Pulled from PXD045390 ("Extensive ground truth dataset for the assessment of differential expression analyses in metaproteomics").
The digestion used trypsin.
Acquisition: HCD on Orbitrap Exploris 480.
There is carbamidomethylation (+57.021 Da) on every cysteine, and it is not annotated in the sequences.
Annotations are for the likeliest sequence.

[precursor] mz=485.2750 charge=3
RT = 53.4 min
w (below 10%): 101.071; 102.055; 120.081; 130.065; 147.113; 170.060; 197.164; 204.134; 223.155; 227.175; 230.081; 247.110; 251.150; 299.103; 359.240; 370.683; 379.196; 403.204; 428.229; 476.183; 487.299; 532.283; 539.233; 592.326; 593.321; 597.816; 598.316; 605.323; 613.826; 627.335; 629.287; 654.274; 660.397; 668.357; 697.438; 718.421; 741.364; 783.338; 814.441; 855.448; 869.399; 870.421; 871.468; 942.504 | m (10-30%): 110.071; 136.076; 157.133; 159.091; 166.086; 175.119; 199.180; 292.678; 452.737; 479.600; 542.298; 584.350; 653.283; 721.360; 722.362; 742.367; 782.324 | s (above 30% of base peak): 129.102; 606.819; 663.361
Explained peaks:
175.119	y1+ +R
359.240	y3+ +LA
487.299	y4+ +Q
584.350	y5+ +P
292.678	y5++
697.438	y6+ +L
542.298	y9++ +DRD
606.819	y10++ +E
663.361	y11++ +L
379.196	b6++
597.816	y10-H2O++
370.683	b6-NH3++
479.600	prec-NH3+++
101.071	imm. Q
102.055	imm. E
598.316	y10-H2O++ 13C
Rank 1: KLEDRDLPQLAR - 50%; else KLEDRDLPQIAR - 50%